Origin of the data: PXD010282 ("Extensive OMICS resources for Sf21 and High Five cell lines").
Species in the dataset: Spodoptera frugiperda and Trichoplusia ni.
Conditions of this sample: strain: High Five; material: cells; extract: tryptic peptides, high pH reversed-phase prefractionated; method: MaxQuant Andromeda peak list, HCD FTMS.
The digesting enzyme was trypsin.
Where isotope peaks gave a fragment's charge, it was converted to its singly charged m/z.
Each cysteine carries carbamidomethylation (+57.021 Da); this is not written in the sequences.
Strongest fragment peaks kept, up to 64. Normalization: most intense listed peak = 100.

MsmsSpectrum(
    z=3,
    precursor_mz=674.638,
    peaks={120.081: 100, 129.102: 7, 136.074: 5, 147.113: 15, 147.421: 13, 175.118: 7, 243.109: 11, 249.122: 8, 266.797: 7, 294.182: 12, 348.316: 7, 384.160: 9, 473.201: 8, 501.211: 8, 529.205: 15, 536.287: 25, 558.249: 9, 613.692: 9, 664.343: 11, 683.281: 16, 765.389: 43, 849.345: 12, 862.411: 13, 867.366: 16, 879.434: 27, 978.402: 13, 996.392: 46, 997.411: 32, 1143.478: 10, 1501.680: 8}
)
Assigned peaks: y1+ +K at 147.113, y2+ +F at 294.182, y4+ +NQ at 536.287, y5+ +Q at 664.343, y6+ +T at 765.389, y7+ +N at 879.434, b4+ at 529.205, b6+ +PG at 683.281, b8+ +PS at 867.366, b10+ +EF at 1143.478, y1-H2O+ at 129.102, y7-NH3+ at 862.411, b9-H2O+ at 978.402, a2+ at 249.122, a4+ at 501.211, int QN at 243.109, Imm-F at 120.081
Possible peptides:
#1 FEDHPGPSEFNTQNQFK [secure]
Modified residues: none | Theoretical neutral mass: 2020.8915 Da | Share of listed intensity explained: 67% | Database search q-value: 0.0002 | Protein: Tether containing UBX domain for GLUT4 isoform X1 (LOC113495775, A0A7E5VQQ9) | Location: 196-212 | Order not fixed by the main ion series: F1-H4, P5-G6, P7-S8, E9-F10, N14-Q15